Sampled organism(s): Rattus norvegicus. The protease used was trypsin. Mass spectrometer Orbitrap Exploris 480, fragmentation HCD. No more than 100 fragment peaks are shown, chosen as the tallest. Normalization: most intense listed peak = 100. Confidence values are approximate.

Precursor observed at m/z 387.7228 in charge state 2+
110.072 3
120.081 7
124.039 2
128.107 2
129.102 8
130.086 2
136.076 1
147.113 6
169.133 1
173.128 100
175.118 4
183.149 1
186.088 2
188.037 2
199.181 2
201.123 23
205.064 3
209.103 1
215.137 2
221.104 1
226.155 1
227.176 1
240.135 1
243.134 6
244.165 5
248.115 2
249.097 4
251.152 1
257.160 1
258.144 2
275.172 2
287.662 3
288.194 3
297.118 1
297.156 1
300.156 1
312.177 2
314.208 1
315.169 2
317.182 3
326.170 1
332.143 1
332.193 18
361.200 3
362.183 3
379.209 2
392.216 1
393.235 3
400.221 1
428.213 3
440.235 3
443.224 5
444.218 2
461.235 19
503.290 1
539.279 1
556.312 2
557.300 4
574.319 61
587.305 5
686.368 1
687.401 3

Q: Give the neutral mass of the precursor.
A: 773.431 Da, the result of (m/z minus 1.00728) times 2.

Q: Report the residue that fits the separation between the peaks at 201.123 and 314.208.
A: A residue mass of 113.084, that of leucine or isoleucine (L/I), matches the observed gap of 113.085.

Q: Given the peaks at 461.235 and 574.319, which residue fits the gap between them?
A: Between the peaks lies a gap of 113.084, matching leucine or isoleucine (L/I), for which the residue mass is 113.084.

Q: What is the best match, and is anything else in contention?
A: SLLEGQK
Assignment confidence: 99%

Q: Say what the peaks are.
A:
mz,ion
129.10,y1-H2O
130.09,y1-NH3
147.11,y1
173.13,a2
186.09,int(GQ)
199.18,int(LL-CO)
201.12,b2
215.14,int(LE-CO)
227.18,int(LL)
243.13,int(LE)
257.16,y2-H2O
258.14,y2-NH3
275.17,y2
287.66,y5++
300.16,int(LEG)
314.21,b3
315.17,y3-NH3
332.19,y3
379.21,precursor-NH3++
428.21,int(LEGQ)
443.22,y4-H2O
461.24,y4
556.31,y5-H2O
574.32,y5
687.40,y6

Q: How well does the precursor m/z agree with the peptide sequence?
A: The computed m/z is 387.7214; the error is therefore +3.5 ppm.